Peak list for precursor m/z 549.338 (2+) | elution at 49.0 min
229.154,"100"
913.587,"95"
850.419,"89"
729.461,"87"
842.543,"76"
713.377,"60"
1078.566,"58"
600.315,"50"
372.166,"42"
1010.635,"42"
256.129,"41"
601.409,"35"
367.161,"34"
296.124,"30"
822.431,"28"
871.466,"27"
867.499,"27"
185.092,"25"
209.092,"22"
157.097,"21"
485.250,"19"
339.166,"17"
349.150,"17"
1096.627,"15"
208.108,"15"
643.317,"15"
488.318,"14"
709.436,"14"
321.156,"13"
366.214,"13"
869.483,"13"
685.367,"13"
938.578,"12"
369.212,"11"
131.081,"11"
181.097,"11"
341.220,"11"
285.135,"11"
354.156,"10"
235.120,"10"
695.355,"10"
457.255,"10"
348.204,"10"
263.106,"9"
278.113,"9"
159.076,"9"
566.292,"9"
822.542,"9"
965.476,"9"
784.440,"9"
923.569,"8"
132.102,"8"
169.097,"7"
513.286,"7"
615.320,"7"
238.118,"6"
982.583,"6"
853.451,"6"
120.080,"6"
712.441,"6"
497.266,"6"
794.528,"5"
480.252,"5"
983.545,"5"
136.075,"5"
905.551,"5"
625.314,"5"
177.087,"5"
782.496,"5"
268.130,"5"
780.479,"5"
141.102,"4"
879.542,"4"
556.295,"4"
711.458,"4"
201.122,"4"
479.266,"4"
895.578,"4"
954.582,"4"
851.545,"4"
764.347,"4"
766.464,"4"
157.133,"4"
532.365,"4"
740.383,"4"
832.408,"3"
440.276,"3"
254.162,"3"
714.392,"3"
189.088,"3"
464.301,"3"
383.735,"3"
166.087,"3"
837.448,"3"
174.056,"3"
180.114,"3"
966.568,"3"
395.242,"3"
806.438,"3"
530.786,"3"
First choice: SPALQIRTVL
Confidence: firm, 99%
PTMs: none | Chemical formula: C49H88N14O14 | Monoisotopic mass: 1096.6604 Da | Cleavages seen: 9 of 9
Labelled peaks: [(132.102, "y1"), (157.097, "a2"), (185.092, "b2"), (238.118, "b3-H2O"), (256.129, "b3"), (341.220, "a4"), (369.212, "b4"), (383.735, "b7++"), (479.266, "b5-H2O"), (480.252, "b5-NH3"), (488.318, "y4"), (497.266, "b5"), (601.409, "y5"), (711.458, "y6-H2O"), (712.441, "y6-NH3"), (729.461, "y6"), (766.464, "b7"), (842.543, "y7"), (867.499, "b8"), (895.578, "y8-H2O"), (913.587, "y8"), (938.578, "a9"), (966.568, "b9"), (1010.635, "y9")]

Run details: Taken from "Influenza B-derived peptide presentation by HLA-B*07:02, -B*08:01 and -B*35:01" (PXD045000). In terms of species, the sample is from Homo sapiens. Sample details: strain: C1R.B*07:02; material: B-lymphoblastoid cells; genotype: transfected with HLA-B*07:02; treatment: uninfected; extract: HLA class I peptides immunopurified with W6/32 antibody; fraction: pool 3. Protease: none. The peptides were measured on Q Exactive.